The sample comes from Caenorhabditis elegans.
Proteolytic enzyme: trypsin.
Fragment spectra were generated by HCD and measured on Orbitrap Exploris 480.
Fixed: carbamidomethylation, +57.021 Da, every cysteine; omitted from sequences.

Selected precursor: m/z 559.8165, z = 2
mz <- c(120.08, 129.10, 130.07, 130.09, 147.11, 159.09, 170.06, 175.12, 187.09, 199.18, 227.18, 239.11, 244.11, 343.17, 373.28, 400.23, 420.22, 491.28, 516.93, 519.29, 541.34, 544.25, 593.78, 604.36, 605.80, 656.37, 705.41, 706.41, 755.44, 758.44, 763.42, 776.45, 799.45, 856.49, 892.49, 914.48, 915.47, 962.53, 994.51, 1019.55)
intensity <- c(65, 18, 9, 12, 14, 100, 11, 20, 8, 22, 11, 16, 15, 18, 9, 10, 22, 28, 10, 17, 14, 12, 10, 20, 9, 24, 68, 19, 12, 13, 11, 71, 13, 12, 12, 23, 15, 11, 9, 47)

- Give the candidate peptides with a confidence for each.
  VGWATLSGSLK - 0.99

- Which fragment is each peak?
  immonium W: 159.09
y8+: 776.45
y7+: 705.41
y10+: 1019.55
y5+: 491.28
y6+: 604.36
a2+: 129.10
b3+: 343.17
int. GW: 244.11
y1+: 147.11
y8-H2O+: 758.44
y1-NH3+: 130.09
y9+: 962.53

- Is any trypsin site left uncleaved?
  Zero.

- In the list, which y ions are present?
  y1, y5, y6, y7, y8, y9 and y10.

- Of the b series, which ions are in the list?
  b3.